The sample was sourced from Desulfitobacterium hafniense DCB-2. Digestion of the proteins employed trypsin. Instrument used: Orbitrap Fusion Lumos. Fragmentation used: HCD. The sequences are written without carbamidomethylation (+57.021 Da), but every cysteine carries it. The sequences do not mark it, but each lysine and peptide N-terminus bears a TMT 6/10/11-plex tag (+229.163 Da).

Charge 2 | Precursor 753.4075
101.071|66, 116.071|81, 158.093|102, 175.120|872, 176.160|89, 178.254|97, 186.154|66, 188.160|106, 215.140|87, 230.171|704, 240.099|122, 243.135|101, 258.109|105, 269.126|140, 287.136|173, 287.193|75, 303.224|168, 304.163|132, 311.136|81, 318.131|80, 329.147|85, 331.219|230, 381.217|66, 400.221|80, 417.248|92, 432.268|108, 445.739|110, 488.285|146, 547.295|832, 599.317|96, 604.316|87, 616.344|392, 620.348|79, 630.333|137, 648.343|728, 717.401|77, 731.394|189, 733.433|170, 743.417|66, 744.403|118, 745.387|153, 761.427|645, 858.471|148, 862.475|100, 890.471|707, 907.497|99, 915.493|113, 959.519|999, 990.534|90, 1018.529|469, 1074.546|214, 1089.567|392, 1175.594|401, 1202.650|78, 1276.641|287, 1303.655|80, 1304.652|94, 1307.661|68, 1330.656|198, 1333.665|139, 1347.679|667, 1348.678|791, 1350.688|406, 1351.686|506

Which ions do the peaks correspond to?
101.071 (Q immonium); 158.093 (y1-NH3); 175.120 (y1); 215.140 (TI internal); 230.171 (tag ion); 240.099 (EQ-H2O internal); 243.135 (IE internal); 258.109 (EQ internal); 287.136 (y2-NH3); 303.224 (a1); 304.163 (y2); 311.136 (EQA-H2O internal); 318.131 (TDT internal); 329.147 (EQA internal); 331.219 (b1); 400.221 (y3-NH3); 417.248 (y3); 432.268 (b2); 488.285 (y4); 547.295 (b3); 599.317 (y5-NH3); 616.344 (y5); 620.348 (a4); 630.333 (b4-H2O); 648.343 (b4); 733.433 (a5); 743.417 (b5-H2O); 744.403 (parent-H2O^2); 745.387 (y6); 761.427 (b5); 858.471 (y7); 862.475 (a6); 890.471 (b6); 959.519 (y8); 990.534 (a7); 1018.529 (b7); 1074.546 (y9); 1089.567 (b8); 1175.594 (y10); 1202.650 (b9)

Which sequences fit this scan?
TTDTIEQAIER
How sure: high

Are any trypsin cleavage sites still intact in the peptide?
Zero.

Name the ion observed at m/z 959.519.
You are looking at y8 at m/z 959.519, which corresponds to the last 8 residues (TIEQAIER), charge 1+.

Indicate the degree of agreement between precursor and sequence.
The m/z should be 753.4041 in theory, so the error is +4.5 ppm.